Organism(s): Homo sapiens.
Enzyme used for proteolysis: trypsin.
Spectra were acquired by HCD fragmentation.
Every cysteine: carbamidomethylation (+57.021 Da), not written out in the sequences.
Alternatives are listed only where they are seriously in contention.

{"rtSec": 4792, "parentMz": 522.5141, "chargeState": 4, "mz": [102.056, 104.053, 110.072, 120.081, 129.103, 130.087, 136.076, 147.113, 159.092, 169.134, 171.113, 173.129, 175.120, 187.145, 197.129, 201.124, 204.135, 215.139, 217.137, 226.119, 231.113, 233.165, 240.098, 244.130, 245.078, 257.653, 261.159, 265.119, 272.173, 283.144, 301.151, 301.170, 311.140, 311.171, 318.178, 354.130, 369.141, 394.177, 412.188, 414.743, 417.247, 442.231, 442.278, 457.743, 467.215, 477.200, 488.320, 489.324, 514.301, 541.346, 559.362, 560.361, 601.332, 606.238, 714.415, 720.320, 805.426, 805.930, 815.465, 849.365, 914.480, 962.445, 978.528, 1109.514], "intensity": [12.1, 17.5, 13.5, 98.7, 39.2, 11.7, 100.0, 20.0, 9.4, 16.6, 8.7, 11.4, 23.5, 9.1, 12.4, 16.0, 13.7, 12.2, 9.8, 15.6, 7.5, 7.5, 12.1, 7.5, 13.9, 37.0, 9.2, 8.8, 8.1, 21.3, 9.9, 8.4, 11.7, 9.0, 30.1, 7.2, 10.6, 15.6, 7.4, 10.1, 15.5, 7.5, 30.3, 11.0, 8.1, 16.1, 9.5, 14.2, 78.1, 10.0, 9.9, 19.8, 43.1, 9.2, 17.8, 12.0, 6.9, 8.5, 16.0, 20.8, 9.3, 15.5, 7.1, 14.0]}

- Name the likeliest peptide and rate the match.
    DKPTYDEIFYTLSPVNGK | 99%

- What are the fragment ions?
  - Imm-E, 102.056
- Imm-F, 120.081
- y1-18, 129.103
- y1-17, 130.087
- Imm-Y, 136.076
- y1, 147.113
- int(PV-28), 169.134
- int(LS-28), 173.129
- int(TL-28), 187.145
- int(PV), 197.129
- int(LS), 201.124
- y2, 204.135
- int(TL), 215.139
- b2-18, 226.119
- int(IF-28), 233.165
- b2, 244.130
- int(DE), 245.078
- y5^2+, 257.653
- int(IF), 261.159
- int(TY), 265.119
- int(FY-28), 283.144
- y3-17, 301.151
- y6^2+, 301.170
- int(FY), 311.140
- int(PVN), 311.171
- y3, 318.178
- int(FYT-18), 394.177
- int(FYT), 412.188
- y4, 417.247
- b4, 442.231
- int(PTYD), 477.200
- y5, 514.301
- y6, 601.332
- int(PTYDE), 606.238
- y7, 714.415
- b6, 720.320
- y8, 815.465
- b7, 849.365
- b8, 962.445
- y9, 978.528
- b9, 1109.514

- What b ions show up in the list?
  b2, b4, b6, b7, b8 and b9.

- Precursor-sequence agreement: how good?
  Using the theoretical m/z of 522.5137, one obtains an error of +0.7 ppm.

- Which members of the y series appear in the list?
  y1, y2, y3, y4, y5, y6, y7, y8 and y9.